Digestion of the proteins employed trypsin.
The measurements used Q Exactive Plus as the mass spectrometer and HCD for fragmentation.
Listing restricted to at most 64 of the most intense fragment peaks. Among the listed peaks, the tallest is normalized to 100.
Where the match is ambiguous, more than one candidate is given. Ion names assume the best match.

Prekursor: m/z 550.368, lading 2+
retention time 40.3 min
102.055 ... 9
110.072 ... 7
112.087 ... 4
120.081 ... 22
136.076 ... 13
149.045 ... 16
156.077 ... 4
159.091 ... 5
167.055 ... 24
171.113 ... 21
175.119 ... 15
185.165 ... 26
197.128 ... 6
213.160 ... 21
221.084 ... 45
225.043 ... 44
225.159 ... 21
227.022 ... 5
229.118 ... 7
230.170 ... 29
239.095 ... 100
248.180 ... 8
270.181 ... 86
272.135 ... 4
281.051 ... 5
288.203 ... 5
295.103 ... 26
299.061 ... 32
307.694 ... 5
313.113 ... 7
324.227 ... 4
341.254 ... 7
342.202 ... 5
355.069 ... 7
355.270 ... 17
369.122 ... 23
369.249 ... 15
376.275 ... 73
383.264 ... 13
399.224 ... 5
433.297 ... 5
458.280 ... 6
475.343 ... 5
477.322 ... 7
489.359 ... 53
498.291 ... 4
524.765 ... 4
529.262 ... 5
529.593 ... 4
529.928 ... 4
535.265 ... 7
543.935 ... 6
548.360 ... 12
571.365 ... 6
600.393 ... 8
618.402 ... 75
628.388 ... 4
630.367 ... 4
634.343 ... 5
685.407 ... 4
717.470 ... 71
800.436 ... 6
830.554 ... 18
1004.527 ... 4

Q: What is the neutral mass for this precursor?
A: The neutral mass is 1098.721 Da, from (m/z − 1.00728) × 2.

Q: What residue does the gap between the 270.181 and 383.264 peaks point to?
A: gap=113.083; residue=leucine or isoleucine (L/I); residue mass=113.084

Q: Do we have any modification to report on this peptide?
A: Yes. On the peptide: a TMT 6/10/11-plex tag on K8.

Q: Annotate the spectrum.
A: y1 376.275, y2 489.359, y3 618.402, y4 717.470, y5 830.554, b2 171.113, b3 270.181, b4 383.264, y3-H2O 600.393, a4 355.270, internal IVE 342.202, internal GVIV 369.249, imm. E 102.055, whole tag 230.170

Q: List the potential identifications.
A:
1. IGVIVELK[TMT6plex] (secure)

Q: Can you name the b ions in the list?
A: b2, b3 and b4.

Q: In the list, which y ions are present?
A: y1, y2, y3, y4 and y5.

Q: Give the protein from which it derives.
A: Elongation factor Ts (tsf, A0A6P1ZKE4), residues 174 to 181.

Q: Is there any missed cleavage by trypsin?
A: No.